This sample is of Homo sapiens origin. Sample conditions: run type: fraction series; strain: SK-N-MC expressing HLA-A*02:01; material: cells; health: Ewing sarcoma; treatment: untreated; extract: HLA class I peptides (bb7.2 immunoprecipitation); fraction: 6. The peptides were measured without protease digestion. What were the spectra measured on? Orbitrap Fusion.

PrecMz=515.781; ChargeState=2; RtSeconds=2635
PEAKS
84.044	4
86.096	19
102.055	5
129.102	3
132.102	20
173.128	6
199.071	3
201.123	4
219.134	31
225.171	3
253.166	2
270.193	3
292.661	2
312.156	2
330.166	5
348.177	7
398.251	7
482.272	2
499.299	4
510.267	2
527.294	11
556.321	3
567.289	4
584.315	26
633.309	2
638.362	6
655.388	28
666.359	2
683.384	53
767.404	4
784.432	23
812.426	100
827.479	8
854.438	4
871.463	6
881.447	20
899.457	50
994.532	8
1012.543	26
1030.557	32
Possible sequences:
#1 RIQEGVESL	0.99
PTMs: none
Chemical formula: C43H75N13O16
Calculated monoisotopic mass: 1029.5455 Da
Intensity explained: 86%
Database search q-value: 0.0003
Protein match: Propionyl-CoA carboxylase beta chain, mitochondrial (PCCB, P05166)
Species: Homo sapiens
Observed mass: 1029.547 Da
Identified fragments: 132.102 (y1) | 219.134 (y2) | 348.177 (y3) | 633.309 (y6) | 270.193 (b2) | 398.251 (b3) | 527.294 (b4) | 584.315 (b5) | 292.661 (b5 2+) | 683.384 (b6) | 812.426 (b7) | 899.457 (b8) | 201.123 (y2-H2O) | 330.166 (y3-H2O) | 253.166 (b2-NH3) | 510.267 (b4-NH3) | 567.289 (b5-NH3) | 666.359 (b6-NH3) | 881.447 (b8-H2O) | 499.299 (a4) | 556.321 (a5) | 655.388 (a6) | 784.432 (a7) | 871.463 (a8) | 1030.557 (parent) | 84.044 (immonium E-H2O) | 86.096 (immonium L/I) | 102.055 (immonium E)